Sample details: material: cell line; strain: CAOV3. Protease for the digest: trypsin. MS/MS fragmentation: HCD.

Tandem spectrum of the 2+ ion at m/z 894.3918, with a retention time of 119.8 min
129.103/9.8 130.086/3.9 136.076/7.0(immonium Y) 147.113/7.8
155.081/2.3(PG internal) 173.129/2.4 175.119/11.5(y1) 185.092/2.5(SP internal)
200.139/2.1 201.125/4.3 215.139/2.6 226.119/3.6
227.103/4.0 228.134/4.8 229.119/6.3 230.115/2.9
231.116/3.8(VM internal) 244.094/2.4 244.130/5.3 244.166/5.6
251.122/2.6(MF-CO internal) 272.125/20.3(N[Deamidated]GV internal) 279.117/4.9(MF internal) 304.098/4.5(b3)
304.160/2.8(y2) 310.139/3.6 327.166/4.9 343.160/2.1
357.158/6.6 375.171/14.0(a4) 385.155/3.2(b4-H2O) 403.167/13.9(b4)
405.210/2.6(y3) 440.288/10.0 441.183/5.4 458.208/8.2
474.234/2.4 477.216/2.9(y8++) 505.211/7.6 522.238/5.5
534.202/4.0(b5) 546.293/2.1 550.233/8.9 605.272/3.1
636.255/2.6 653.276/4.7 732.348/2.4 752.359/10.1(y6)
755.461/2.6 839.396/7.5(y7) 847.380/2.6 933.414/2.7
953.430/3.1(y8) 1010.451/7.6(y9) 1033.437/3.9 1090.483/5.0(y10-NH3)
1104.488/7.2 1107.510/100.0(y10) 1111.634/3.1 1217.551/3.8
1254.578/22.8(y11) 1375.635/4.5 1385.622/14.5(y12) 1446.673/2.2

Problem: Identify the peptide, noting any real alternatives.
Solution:
1) MN[Deamidated]GVMFPGNSPSYTER: 0.99

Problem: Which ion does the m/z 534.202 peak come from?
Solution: m/z 534.202 corresponds to b5, i.e. the first 5 residues (MNGVM), charge 1+.

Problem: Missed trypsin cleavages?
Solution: It has none.

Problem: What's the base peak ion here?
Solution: Ion y10 is the peak at m/z 1107.510: the last 10 residues (PGNSPSYTER), charge 1+.